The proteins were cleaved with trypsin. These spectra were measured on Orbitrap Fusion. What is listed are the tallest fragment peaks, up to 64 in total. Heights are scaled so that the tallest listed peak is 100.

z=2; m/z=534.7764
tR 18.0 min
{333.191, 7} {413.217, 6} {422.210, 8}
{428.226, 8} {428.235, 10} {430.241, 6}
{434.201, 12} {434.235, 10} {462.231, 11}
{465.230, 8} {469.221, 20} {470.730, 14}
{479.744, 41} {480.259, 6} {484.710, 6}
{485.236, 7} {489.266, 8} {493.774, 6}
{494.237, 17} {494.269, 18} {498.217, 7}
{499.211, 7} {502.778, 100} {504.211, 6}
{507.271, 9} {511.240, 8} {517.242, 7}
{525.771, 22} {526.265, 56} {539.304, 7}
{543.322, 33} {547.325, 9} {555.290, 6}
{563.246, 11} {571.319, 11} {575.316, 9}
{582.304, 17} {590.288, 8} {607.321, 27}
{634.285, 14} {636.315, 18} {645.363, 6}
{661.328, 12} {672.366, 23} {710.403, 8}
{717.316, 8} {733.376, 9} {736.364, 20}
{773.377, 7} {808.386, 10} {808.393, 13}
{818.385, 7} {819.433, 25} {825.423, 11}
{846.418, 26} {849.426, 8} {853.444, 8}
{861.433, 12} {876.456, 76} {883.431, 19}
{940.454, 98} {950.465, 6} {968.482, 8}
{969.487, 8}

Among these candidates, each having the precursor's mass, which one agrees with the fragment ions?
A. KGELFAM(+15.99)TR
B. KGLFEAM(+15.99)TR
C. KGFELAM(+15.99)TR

Option: C; peptide: KGFELAM(+15.99)TR. Matched b and y ions by option: 5 for A, 5 for B and 9 for C.

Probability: 99%
Fragment assignments: y4+ 494.24, y5+ 607.32, y6+ 736.36, y7+ 883.43, y8+ 940.45, y8++ 470.73, b3+ 333.19, b4+ 462.23, b5+ 575.32, y4-CH4SO+ 430.24, y5-CH4SO+ 543.32, y5-NH3+ 590.29, y6-CH4SO+ 672.37, y7-CH4SO+ 819.43, y8-CH4SO+ 876.46, a4+ 434.24, a5+ 547.33, p-CH4SO++ 502.78, p-H2O++ 525.77, p-NH3++ 526.27